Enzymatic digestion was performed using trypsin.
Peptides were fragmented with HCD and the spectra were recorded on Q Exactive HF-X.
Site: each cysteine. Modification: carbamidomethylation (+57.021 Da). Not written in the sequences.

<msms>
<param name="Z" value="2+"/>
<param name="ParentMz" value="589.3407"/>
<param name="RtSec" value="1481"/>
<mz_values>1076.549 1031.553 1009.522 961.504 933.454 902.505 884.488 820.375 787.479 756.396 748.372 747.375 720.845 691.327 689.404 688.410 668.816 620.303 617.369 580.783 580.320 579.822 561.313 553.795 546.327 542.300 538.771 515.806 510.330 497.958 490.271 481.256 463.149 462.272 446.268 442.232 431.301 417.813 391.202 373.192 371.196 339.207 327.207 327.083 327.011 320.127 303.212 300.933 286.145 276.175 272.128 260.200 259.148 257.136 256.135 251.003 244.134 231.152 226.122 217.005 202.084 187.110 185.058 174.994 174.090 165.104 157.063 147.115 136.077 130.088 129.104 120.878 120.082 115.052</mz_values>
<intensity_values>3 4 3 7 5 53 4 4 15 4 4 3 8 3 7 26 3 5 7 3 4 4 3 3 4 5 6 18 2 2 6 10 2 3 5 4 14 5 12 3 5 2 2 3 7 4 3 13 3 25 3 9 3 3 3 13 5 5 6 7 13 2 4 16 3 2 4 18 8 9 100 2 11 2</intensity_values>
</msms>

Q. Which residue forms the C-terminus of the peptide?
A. Residue: lysine (K).

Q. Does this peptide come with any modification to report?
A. The answer is no.

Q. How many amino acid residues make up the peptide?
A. Residues: 11.

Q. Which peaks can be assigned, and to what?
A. 147.12 y1 | 303.21 y3 | 431.30 y4 | 546.33 y5 | 617.37 y6 | 688.41 y7 | 787.48 y8 | 902.51 y9 | 515.81 y10^2+ | 276.18 b2 | 391.20 b3 | 490.27 b4 | 561.31 b5 | 747.38 b7 | 1031.55 b10 | 129.10 y1-18 | 130.09 y1-17 | 884.49 y9-18 | 259.15 b2-17 | 373.19 b3-18 | 244.13 int KD | 286.15 int DVA | 120.08 immonium F

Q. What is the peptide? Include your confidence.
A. FKDVAADKGVK, 0.99

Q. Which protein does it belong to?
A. Dihydrolipoamide acetyltransferase component of pyruvate dehydrogenase complex (RAK27_16750, A0AAW9K7Y3, Carnobacterium maltaromaticum), residues 355 to 365.

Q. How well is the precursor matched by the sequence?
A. The computed m/z is 589.3324; the error is therefore +14.1 ppm.